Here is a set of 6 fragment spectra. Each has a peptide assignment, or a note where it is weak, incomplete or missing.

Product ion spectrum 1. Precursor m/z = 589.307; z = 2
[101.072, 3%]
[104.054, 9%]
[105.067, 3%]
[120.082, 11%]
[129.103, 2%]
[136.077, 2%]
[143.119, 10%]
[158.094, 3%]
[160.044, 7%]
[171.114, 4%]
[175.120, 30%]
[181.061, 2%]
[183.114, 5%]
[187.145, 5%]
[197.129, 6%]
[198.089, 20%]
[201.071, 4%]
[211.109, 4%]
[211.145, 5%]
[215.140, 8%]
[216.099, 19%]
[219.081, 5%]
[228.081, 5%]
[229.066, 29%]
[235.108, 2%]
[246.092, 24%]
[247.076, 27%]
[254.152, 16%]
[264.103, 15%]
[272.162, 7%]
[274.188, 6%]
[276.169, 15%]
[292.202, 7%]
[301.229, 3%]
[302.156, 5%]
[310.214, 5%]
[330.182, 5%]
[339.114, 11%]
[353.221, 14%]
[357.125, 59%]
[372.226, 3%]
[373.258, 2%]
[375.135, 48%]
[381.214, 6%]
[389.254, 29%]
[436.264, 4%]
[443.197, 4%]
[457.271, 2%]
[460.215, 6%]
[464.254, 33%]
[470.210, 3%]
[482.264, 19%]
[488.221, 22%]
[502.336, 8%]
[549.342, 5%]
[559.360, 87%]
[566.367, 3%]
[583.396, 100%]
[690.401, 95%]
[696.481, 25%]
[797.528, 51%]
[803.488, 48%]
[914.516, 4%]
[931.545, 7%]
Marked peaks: none made
First choice: no confident match

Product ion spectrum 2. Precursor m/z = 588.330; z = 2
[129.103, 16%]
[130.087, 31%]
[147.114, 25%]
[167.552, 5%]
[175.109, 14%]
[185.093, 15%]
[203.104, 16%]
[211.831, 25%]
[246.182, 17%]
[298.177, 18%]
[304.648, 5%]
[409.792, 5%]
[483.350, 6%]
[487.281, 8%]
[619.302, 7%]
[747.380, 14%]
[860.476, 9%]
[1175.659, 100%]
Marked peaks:
| m/z | ion |
|---|---|
| 147.114 | y1 +K |
| 246.182 | y2 +V |
| 619.302 | y5 +DEE |
| 860.476 | y7 +LK |
| 487.281 | y8^2 +L |
| 203.104 | b2 +TT |
| 129.103 | y1-18 |
| 130.087 | y1-17 |
| 185.093 | b2-18 |
| 298.177 | b3-18 |
| 175.109 | a2 |
| 1175.659 | parent |
First choice: TTLLKDEEVK
Posterior probability: 99%
Molecular formula: C51H90N12O19 | Matched intensity: 82%

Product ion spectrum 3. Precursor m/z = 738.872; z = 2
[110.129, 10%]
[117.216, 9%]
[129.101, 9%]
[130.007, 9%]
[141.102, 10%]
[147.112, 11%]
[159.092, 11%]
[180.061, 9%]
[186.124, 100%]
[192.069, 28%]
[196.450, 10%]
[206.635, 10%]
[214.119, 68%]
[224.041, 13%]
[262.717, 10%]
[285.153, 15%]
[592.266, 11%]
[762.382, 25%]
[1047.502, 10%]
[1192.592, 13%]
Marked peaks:
| m/z | ion |
|---|---|
| 147.112 | y1 +K |
| 592.266 | y5 |
| 762.382 | y7 +GL |
| 1192.592 | y11 |
| 214.119 | b2 +NV |
| 285.153 | b3 +A |
| 129.101 | y1-18 |
| 186.124 | a2 |
First choice: NVASTLEGLEGQMK
Posterior probability: 90%
Molecular formula: C61H105N17O23S | Matched intensity: 65%

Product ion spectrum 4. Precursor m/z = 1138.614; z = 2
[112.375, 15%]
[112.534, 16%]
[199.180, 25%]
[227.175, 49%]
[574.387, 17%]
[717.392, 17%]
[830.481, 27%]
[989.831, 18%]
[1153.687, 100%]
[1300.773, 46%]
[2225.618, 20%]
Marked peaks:
| m/z | ion |
|---|---|
| 717.392 | y7 |
| 830.481 | y8 +L |
| 1153.687 | y11 +PLL |
| 1300.773 | y12 +F |
| 227.175 | b2 +II |
| 199.180 | a2 |
First choice: IIATFEDGEFPLLLATDIAAR
Posterior probability: 90%
Molecular formula: C105H166N24O32 | Matched intensity: 76%

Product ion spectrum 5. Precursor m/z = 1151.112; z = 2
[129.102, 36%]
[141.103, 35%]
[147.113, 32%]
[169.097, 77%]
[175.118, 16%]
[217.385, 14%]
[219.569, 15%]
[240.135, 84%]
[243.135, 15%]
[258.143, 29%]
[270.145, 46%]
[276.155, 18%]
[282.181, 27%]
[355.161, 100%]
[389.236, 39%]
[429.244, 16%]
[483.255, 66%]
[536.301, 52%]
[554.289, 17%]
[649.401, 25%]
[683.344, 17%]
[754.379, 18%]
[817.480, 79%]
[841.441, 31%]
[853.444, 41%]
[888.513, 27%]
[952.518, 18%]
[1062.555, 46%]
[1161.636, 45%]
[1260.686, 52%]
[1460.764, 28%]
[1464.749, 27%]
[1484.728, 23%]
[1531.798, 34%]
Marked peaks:
| m/z | ion |
|---|---|
| 147.113 | y1 +K |
| 276.155 | y2 +E |
| 389.236 | y3 +L |
| 536.301 | y4 +F |
| 649.401 | y5 +L |
| 817.480 | y7 +PA |
| 888.513 | y8 +A |
| 1062.555 | y9 +C[+71.0371] |
| 1161.636 | y10 +V |
| 1260.686 | y11 +V |
| 1460.764 | y13 +EA |
| 1531.798 | y14 +A |
| 841.441 | b9 |
| 1484.728 | b15 |
| 129.102 | y1-18 |
| 258.143 | y2-18 |
| 270.145 | b3-18 |
| 141.103 | internal PA-28 |
| 169.097 | internal PA |
| 240.135 | internal PAA |
| 282.181 | internal IPA |
| 355.161 | internal PAAD |
| 429.244 | internal PALF |
| 483.255 | internal PAADK |
| 554.289 | internal PAADKA |
First choice: SSIPAADKAEAVVC[+71.0371]APALFLEK
Posterior probability: 90%

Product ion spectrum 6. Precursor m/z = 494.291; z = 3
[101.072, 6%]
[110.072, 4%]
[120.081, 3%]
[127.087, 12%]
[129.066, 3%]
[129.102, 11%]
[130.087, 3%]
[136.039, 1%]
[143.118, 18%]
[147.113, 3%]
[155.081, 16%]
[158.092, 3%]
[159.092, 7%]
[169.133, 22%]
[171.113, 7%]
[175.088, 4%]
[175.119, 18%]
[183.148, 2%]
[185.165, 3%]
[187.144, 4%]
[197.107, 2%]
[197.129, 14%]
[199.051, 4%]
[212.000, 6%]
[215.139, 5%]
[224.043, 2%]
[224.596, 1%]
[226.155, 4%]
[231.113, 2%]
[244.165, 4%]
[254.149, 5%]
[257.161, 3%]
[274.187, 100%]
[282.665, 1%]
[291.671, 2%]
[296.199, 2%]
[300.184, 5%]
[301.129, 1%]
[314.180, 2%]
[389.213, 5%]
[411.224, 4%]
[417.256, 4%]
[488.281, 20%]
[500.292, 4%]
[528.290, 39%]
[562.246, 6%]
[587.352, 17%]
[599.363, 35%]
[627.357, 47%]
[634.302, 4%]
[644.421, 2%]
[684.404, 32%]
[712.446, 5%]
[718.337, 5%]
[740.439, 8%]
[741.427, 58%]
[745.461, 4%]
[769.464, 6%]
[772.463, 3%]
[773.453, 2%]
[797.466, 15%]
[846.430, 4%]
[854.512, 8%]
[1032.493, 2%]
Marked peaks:
| m/z | ion |
|---|---|
| 175.119 | y1 +R |
| 274.187 | y2 +V |
| 389.213 | y3 +D |
| 488.281 | y4 +V |
| 587.352 | y5 +V |
| 684.404 | y6 +P |
| 741.427 | y7 +G |
| 854.512 | y8 +L |
| 528.290 | b5 |
| 627.357 | b6 +V |
| 314.180 | b6^2 |
| 740.439 | b7 +L |
| 797.466 | b8 +G |
| 158.092 | y1-17 |
| 257.161 | y2-17 |
| 500.292 | a5 |
| 599.363 | a6 |
| 712.446 | a7 |
| 769.464 | a8 |
| 127.087 | internal GP-28 |
| 143.118 | internal LG-28 |
| 155.081 | internal GP |
| 169.133 | internal PV-28 |
| 171.113 | internal LG |
| 197.129 | internal PV |
| 254.149 | internal GPV |
| 296.199 | internal PVV |
| 411.224 | internal PVVD |
| 101.072 | immonium Q |
First choice: GRVSQVLGPVVDVR
Posterior probability: 99%
Molecular formula: C64H113N21O19 | Matched intensity: 81%

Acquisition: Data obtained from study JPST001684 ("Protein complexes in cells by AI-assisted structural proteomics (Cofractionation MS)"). Sample source (organism): Bacillus subtilis subsp. subtilis str. 168. Proteolysis was carried out with trypsin. Recorded on Q Exactive.